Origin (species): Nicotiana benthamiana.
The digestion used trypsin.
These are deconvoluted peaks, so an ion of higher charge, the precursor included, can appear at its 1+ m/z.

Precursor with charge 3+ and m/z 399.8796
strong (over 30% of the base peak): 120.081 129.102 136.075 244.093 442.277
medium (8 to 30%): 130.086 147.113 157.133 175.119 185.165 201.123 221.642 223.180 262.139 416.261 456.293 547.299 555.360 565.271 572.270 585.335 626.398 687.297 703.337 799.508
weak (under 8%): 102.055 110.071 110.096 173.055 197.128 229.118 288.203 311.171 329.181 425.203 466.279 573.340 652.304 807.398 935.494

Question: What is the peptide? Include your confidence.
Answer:
  YVKDFELQR (98%)

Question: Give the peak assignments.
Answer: 175.12 [y1 +R], 416.26 [y3 +LQ], 807.40 [y6 +DFE], 935.49 [y7 +K], 102.06 [E immonium], 120.08 [F immonium], 136.08 [Y immonium]

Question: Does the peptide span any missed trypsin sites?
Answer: 1 missed, following K3.

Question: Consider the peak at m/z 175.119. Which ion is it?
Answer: The signal at m/z 175.119 is annotated y1: the last residue (R), charge 1+.

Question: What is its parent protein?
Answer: Nuclear-pore anchor (LOC104243124, A0A1U7XX72, Nicotiana sylvestris), residues 727 to 735 (shared; other genes: 4).